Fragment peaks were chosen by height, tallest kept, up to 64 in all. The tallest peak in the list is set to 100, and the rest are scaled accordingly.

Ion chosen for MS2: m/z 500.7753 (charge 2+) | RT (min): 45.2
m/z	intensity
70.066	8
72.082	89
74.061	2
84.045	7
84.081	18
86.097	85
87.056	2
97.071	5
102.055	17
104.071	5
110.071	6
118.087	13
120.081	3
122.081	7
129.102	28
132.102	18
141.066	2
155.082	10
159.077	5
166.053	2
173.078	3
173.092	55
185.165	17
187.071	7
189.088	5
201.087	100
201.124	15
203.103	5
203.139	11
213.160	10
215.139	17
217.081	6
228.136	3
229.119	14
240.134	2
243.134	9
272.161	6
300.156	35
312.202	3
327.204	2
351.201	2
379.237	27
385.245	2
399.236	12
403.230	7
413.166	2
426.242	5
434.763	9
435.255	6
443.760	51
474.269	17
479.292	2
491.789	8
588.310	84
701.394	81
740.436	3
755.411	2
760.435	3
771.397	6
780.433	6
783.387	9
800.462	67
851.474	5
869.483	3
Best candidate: AEVINAREV
ID confidence: 0.99
Not ruled out: none close
PTMs: none
Calculated monoisotopic mass: 999.5349 Da
Mass error: +1.1 ppm
Backbone bonds with an ion: 6 of 8
Peak identities: 72.082 (V immonium), 84.045 (E-H2O immonium), 86.097 (L/I immonium), 87.056 (N immonium), 102.055 (E immonium), 118.087 (y1+), 173.092 (a2+), 185.165 (int VI-CO), 201.087 (b2+), 213.160 (int VI), 228.136 (int IN), 229.119 (y2-H2O+), 272.161 (a3+), 300.156 (b3+), 327.204 (int VIN), 351.201 (y6++), 403.230 (y3+), 474.269 (y4+), 588.310 (y5+), 701.394 (y6+), 800.462 (y7+)

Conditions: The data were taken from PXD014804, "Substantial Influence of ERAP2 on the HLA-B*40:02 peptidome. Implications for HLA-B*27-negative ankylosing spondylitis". The sample was prepared from Homo sapiens. Sample conditions: strain: HMy2.C1R transfected with HLA-B*40:02; material: B lymphoblastoid cells; extract: HLA class I-bound peptides (W6/32 immunoaffinity, acid elution). No protease was used to prepare these peptides. Instrument = Q Exactive; fragmentation = HCD.